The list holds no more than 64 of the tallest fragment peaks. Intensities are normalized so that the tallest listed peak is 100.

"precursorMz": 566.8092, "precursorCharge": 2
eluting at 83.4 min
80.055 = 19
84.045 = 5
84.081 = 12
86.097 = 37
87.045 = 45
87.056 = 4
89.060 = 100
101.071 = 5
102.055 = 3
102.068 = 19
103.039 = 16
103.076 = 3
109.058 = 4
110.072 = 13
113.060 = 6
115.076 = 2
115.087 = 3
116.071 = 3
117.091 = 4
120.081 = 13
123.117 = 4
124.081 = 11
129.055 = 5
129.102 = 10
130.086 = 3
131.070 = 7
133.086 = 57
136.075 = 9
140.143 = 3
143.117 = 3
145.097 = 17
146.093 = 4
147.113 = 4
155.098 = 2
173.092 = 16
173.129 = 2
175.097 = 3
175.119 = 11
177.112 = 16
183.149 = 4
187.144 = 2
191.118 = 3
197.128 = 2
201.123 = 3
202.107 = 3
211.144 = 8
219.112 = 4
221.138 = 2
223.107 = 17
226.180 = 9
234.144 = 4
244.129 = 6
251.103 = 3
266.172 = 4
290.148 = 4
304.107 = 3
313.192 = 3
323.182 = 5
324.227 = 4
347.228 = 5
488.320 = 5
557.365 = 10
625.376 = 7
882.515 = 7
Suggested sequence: SYGSIHSLLR
Certainty: very likely
Modifications: none
Formula: C50H81N15O15
Calculated monoisotopic mass: 1131.6037 Da
Mass error: +0.2 ppm
Share of listed intensity explained: 18%
Bonds covered: 4 of 9
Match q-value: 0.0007
Source protein: Conserved domain protein (MSMEG_3141, A0QX18)
Order taken from the database: S1-Y2, G3-I5, S7-L9
Identified fragments:
L/I immonium 86.097
H immonium 110.072
Y immonium 136.075
y1 175.119
a2 223.107
b2 251.103
y5++ 313.192
y4 488.320
y5 625.376
y8 882.515

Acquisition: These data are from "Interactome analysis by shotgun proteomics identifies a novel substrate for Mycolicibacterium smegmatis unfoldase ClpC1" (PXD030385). Species: Mycolicibacterium smegmatis MC2 155. Conditions of this sample: strain: MC2155; treatment: anti-FLAG co-immunoprecipitation. Proteins were cut into peptides with trypsin. Spectra from Q Exactive.